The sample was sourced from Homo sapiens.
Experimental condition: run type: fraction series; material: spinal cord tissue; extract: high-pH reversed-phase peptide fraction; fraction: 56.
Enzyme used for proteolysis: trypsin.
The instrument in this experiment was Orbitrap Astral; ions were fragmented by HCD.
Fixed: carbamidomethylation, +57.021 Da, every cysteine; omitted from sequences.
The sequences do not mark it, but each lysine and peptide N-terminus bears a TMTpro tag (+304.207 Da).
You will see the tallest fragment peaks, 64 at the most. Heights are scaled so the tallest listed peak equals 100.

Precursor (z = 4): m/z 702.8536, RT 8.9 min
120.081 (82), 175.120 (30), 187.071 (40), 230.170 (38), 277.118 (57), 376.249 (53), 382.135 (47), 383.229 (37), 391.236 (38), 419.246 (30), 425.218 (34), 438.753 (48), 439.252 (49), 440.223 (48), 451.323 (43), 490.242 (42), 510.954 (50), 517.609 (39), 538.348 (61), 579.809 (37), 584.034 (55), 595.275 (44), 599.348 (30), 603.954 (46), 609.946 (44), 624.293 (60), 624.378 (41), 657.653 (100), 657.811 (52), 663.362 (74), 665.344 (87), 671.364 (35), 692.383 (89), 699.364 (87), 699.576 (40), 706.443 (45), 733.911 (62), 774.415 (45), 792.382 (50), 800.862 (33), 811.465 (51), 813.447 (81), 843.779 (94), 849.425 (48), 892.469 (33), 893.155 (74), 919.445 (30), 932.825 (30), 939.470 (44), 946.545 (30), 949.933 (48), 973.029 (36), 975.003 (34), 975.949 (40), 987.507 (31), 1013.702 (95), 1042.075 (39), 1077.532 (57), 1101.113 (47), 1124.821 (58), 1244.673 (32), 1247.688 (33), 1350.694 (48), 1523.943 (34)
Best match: ATGEADVEFVTHEDAVAAMSK + a sodium ion in place of a proton (+21.982 Da) (site open)
Posterior probability: 40%
Could also be: none
Peak labels:
ion	m/z
immonium F	120.081
b4	663.362
y2	538.348
b1	376.249
y5	811.465
b12++	792.382
b6	849.425
b15++	949.933
y1	451.323